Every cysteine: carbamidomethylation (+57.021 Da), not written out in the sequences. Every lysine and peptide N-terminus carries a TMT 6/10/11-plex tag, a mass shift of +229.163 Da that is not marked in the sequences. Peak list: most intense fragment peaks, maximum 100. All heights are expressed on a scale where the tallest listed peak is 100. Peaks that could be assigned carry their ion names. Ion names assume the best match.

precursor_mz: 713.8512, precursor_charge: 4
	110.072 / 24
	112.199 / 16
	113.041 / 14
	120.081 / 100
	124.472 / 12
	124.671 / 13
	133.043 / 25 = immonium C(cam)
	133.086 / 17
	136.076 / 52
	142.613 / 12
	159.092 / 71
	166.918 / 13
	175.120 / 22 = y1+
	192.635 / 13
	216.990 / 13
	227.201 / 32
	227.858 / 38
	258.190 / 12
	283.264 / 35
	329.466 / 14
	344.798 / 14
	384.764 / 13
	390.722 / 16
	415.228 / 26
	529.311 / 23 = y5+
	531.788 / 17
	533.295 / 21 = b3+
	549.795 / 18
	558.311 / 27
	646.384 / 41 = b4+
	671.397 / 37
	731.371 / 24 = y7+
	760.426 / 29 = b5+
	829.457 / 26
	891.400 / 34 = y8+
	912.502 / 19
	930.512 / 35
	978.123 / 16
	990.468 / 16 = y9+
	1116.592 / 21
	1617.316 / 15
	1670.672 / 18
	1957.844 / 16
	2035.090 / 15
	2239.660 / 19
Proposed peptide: MTAINSCIEVDLTGQVCSDSIGPR 90%
Chemical formula: C114[13C]4H199N32[15N]O42S3
Calculated mass: 2851.3717 Da
Mass error: +1.4 ppm
Matched intensity: 21%
Protein: GM14349p (anon-WO0153538.36, Q9VAC1)
Taxon: Drosophila melanogaster
Observed mass: 2851.376 Da

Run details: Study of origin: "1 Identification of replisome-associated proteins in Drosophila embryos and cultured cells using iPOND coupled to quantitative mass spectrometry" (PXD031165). Sample from Drosophila melanogaster. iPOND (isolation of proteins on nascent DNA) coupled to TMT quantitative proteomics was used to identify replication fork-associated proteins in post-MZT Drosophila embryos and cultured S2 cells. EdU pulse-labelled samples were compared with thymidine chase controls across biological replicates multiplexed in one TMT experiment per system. Experimental condition: extract: iPOND streptavidin pull-down of EdU-labelled nascent chromatin; multiplexed conditions: EdU pulse and thymidine chase replicates. Cleaved with trypsin. Peptides were fragmented with HCD.